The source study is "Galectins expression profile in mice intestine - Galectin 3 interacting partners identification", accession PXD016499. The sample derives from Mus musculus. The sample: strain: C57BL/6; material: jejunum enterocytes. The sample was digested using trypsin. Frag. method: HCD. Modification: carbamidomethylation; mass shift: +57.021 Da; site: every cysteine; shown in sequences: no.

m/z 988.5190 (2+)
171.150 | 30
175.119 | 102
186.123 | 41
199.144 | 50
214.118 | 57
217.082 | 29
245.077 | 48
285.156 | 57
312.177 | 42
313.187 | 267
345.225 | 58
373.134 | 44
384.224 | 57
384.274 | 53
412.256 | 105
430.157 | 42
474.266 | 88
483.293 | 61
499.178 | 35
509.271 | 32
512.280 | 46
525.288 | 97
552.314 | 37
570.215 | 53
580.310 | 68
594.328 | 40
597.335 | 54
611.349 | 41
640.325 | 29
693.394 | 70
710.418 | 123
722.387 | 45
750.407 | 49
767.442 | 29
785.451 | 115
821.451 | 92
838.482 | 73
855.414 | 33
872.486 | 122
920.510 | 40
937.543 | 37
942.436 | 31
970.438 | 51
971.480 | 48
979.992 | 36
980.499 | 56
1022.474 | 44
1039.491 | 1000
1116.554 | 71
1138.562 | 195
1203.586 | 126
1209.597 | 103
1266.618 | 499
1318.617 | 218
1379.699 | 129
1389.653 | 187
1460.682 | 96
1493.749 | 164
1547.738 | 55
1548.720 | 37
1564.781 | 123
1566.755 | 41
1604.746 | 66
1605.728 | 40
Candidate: VVNVANLGAVPSSQDNVHR
Match probability: 99%
Chemical formula: C83H138N28O28
Calculated monoisotopic mass: 1975.0235 Da
Precursor error: -0.0 ppm
Protein match: AP-3 complex subunit beta-1 (Ap3b1, Q9Z1T1)
Location: 1037-1055
Protein's organism: Mus musculus
Measured neutral mass: 1975.023 Da
Order taken from the database: S13-D15, N16-V17
Peak labels:
a2 171.150
y1 175.119
int(VN-28) 186.123
b2 199.144
int(VN) 214.118
int(NVA) 285.156
y2 312.177
b3 313.187
int(VNVA) 384.224
b4 412.256
b5 483.293
y4 525.288
b6-17 580.310
b6 597.335
b7-17 693.394
b7 710.418
b8-17 750.407
b8 767.442
b9-17 821.451
b9 838.482
y7 855.414
b10 937.543
y8 942.436
y9-17 1022.474
y9 1039.491
y10 1138.562
y11 1209.597
y12 1266.618
y13 1379.699
y14 1493.749
y15 1564.781
Probably mixed in: DEQGSAADSEDSPTIEAVR (2+), giving b2 245.077, y3 345.225, b3 373.134, b4 430.157, y4 474.266, y7 785.451, y8 872.486, y10 1116.554, y11 1203.586, y12 1318.617, y13 1389.653, y14 1460.682, y16 1604.746